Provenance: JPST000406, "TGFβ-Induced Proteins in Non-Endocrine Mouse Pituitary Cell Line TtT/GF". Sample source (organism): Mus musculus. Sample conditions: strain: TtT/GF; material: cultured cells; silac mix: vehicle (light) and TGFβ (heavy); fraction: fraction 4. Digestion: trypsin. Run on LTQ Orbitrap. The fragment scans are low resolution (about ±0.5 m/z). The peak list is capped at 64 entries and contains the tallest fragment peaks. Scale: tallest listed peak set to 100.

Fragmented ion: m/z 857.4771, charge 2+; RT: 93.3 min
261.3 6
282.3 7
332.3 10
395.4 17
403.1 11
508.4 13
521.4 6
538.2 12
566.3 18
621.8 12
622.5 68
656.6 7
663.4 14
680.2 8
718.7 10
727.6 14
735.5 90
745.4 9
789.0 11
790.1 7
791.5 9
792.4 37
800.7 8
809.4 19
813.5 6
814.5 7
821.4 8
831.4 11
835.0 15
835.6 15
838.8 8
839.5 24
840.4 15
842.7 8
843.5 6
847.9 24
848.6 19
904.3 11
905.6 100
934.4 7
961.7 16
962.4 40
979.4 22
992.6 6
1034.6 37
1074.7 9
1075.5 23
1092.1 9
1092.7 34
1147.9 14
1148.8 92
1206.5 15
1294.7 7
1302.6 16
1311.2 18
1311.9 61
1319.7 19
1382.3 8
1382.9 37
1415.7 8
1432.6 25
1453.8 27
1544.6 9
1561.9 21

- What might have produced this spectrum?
  LFAAYNEGIINLLEK[Label:13C(6)] - 0.99

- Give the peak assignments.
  [(905.6, "y8"), (1148.8, "y10"), (735.5, "y6"), (622.5, "y5"), (1311.9, "y11"), (962.4, "b9-NH3"), (792.4, "b7-NH3 or y14-H2O 2+"), (1382.9, "y12"), (1034.6, "y9"), (1092.7, "b10"), (1453.8, "y13"), (1432.6, "b13"), (1075.5, "b10-NH3"), (979.4, "b9"), (1561.9, "b14"), (809.4, "b7"), (1319.7, "b12"), (566.3, "b5"), (395.4, "y3"), (1302.6, "b12-NH3"), (1206.5, "b11"), (727.6, "y13 2+"), (663.4, "b6-NH3"), (508.4, "y4"), (538.2, "a5"), (403.1, "b4"), (332.3, "b3"), (1074.7, "b10-H2O"), (791.5, "b7-H2O"), (680.2, "b6"), (1415.7, "b13-NH3"), (656.6, "y11 2+"), (1294.7, "y11-NH3"), (282.3, "y2"), (261.3, "b2")]

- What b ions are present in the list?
  b2, b3, b4, b5, b6, b7, b9, b10, b11, b12, b13 and b14.

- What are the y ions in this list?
  y2, y3, y4, y5, y6, y8, y9, y10, y11, y12 and y13.

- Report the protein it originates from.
  Phosphatidylinositol-binding clathrin assembly protein (Picalm, Q7M6Y3), residues 207 to 221.